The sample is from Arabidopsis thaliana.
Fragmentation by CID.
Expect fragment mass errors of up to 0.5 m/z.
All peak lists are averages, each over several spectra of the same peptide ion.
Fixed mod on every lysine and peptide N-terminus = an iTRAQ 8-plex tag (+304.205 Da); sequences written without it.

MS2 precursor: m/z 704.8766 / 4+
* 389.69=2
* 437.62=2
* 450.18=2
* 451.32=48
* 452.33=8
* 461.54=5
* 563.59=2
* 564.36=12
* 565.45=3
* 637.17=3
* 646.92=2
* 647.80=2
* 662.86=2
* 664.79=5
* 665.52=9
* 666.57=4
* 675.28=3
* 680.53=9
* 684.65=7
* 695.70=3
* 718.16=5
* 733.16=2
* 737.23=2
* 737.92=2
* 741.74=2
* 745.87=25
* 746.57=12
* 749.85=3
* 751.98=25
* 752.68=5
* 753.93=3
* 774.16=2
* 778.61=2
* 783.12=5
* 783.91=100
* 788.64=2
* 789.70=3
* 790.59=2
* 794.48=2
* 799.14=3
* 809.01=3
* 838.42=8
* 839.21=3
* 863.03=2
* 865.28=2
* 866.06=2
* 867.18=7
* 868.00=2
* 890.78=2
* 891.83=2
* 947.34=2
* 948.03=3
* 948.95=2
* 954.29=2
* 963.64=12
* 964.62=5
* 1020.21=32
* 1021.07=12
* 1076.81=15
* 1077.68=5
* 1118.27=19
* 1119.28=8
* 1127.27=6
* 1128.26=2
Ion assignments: 451.32 [y1 +K], 564.36 [y2 +L], 665.52 [y3 +T], 778.61 [y4 +L], 783.91 [y18+++], 809.01 [b11++], 963.64 [b14++ +HTA], 1020.21 [b15++ +I], 1076.81 [b16++ +L], 1127.27 [b17++ +T], 1118.27 [b17-H2O++], 452.33 [y1 M+1], 565.45 [y2 M+1], 666.57 [y3 M+1]
Sequence: YTEDM[Oxidation]ELDDAIHTAILTLK
Confidence: 0.90
PTMs: oxidation on M5; Cleavages seen: 7 of 18